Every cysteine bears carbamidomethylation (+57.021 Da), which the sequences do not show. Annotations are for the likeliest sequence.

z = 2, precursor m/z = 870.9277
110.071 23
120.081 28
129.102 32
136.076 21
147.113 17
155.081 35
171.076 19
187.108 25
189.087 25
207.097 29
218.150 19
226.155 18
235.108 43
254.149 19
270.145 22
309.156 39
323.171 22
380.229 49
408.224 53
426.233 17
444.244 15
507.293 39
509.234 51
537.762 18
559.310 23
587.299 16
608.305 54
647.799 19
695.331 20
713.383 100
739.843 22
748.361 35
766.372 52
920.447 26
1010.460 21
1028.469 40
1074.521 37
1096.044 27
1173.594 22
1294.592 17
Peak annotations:
120.081: F immonium
189.087: y2-H2O
207.097: y2
235.108: a2
254.149: int. PGV
309.156: int. PGPG
323.171: int. PGPA
408.224: int. PGPGV
444.244: y5-H2O
507.293: int. PGPGVV
509.234: int. PGPAGE
559.310: y6
713.383: y8
1010.460: b11-H2O
1028.469: b11
Best hit: DFPGPAGEVSAPGPGVVST [weak]

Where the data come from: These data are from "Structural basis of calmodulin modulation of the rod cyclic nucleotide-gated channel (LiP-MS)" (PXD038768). The sample was obtained from Bos taurus. Recorded for this sample: material: rod outer segment membranes. The digest was prepared with trypsin. The fragmentation method was HCD, and the measurements were made on Orbitrap Exploris 480.